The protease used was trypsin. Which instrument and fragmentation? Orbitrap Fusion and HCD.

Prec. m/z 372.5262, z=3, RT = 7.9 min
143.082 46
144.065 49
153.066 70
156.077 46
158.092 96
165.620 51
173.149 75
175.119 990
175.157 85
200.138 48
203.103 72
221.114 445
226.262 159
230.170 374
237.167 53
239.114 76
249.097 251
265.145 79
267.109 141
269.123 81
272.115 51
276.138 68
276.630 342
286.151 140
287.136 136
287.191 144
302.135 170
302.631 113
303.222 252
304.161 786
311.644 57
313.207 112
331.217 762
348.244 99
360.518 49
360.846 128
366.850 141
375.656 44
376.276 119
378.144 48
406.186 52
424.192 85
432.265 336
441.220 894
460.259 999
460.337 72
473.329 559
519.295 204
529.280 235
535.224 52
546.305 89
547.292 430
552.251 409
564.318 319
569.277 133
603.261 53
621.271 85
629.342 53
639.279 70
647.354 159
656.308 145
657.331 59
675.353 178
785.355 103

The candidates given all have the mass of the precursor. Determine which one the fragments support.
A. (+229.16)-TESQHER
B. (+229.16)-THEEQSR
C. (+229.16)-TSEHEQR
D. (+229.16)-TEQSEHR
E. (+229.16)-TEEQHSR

(+229.16)-TESQHER, choice A.

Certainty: high, 99%
Peaks accounted for:
mz,ion
158.092,y1-NH3
175.119,y1
221.114,y3^2+
230.170,whole tag
239.114,internal HE-CO
249.097,internal HE-H2O
267.109,internal HE
276.138,y4-H2O^2+
276.630,y4-NH3^2+
286.151,y2-H2O
287.136,y2-NH3
303.222,a1
304.161,y2
331.217,b1
366.850,p-NH3^3+
424.192,y3-NH3
432.265,a2
441.220,y3
460.259,b2
519.295,a3
529.280,b3-H2O
547.292,b3
552.251,y4-NH3
569.277,y4
639.279,y5-NH3
647.354,a4
656.308,y5
675.353,b4
785.355,y6